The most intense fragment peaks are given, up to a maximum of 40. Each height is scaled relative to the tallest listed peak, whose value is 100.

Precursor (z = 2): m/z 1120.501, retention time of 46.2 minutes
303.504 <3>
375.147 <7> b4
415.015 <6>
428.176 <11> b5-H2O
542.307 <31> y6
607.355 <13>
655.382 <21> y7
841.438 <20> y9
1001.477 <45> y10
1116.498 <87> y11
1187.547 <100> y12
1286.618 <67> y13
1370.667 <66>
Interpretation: SGETAFDVM(+15.99)VADC(+57.02)GELPAGAAR, probability 90%
Formula: C92H146N26O35S2; Monoisotopic mass: 2238.9885 Da; Bonds covered: 8 of 21; From protein: Peptidyl-prolyl cis-trans isomerase (CHLRE_13g588100v5, A8HUU9); Protein positions: 183-204; Species: Chlamydomonas reinhardtii; Neutral mass: 2238.987 Da

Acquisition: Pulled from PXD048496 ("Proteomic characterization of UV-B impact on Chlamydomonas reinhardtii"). Sampled organism(s): Chlamydomonas reinhardtii. Sample conditions: material: cells, membrane-enriched pellet; treatment: UV-B; time: 16 h; medium: High Salt Medium. Enzymatic digestion was performed using trypsin. Data acquired on Q Exactive HF.